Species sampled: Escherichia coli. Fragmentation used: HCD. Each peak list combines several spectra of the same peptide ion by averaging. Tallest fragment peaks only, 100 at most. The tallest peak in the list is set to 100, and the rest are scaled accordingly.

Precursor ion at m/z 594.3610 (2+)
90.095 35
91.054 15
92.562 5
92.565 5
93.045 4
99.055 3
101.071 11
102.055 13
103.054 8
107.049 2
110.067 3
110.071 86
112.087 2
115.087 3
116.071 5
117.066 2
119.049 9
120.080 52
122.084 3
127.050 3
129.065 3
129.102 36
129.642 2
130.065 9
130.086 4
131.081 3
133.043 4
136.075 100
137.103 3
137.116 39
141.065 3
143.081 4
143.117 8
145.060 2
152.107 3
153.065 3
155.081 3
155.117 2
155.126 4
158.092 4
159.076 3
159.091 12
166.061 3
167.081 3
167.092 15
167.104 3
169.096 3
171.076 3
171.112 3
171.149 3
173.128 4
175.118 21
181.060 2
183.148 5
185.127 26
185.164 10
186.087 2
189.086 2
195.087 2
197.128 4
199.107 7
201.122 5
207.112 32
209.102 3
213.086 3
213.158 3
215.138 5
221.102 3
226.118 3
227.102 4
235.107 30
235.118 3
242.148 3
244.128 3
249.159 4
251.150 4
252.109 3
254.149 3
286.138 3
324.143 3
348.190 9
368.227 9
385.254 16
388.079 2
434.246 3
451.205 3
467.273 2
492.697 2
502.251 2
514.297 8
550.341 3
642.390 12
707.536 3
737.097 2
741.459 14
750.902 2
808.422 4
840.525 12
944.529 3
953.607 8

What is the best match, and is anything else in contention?
- AYLVVKEPLR [0.99]

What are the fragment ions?
175.12 is y1, 385.25 is y3, 514.30 is y4, 642.39 is y5, 741.46 is y6, 840.53 is y7, 953.61 is y8, 235.11 is b2, 348.19 is b3, 158.09 is y1-NH3, 368.23 is y3-NH3, 207.11 is a2, 102.06 is imm(E), 112.09 is imm(R-NH3), 136.08 is imm(Y)

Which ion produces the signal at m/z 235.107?
The identity of the m/z 235.107 peak is b2: the first 2 residues (AY), charge 1+.

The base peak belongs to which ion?
The ion at m/z 136.075 is imm(Y), corresponding to the immonium ion of tyrosine.

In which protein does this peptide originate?
Enterobactin synthase component E (entE, P10378), residues 476 to 485.

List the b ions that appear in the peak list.
b2 and b3.